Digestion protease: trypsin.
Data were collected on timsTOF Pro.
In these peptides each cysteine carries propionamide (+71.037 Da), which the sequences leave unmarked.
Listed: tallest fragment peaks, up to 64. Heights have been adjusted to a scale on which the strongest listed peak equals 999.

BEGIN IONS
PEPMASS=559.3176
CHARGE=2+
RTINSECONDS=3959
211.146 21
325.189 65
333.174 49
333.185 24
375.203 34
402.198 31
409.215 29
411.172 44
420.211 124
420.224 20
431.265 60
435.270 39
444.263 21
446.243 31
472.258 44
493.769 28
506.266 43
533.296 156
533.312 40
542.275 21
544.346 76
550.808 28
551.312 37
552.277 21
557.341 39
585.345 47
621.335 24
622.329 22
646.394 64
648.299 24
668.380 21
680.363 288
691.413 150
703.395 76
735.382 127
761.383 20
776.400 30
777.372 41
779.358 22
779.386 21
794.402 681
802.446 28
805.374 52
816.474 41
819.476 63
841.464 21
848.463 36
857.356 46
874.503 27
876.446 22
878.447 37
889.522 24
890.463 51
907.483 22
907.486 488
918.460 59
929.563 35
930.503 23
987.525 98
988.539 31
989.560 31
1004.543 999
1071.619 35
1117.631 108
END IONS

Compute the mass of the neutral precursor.
1116.621 Da, from (m/z − 1.00728) × 2.

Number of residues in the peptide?
10 residues long.

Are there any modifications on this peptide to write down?
None to report.

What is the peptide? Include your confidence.
LPLNFLSGEK (confidence 0.99)

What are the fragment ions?
b2	211.146
int. PLN	325.189
y3	333.174
int. LNF	375.203
y4-H2O	402.198
y4	420.211
int. PLNF	472.258
y9-H2O++	493.769
y5	533.296
prec-NH3++	550.808
prec-NH3++ iso1	551.312
b5	585.345
y6	680.363
y7-H2O	776.400
y7-NH3	777.372
y7	794.402
y8-NH3	890.463
y8	907.486
y9-NH3	987.525
y9	1004.543
prec	1117.631

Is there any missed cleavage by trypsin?
Zero.

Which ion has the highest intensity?
m/z 1004.543 corresponds to y9, i.e. the last 9 residues (PLNFLSGEK), charge 1+.

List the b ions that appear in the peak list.
b2 and b5.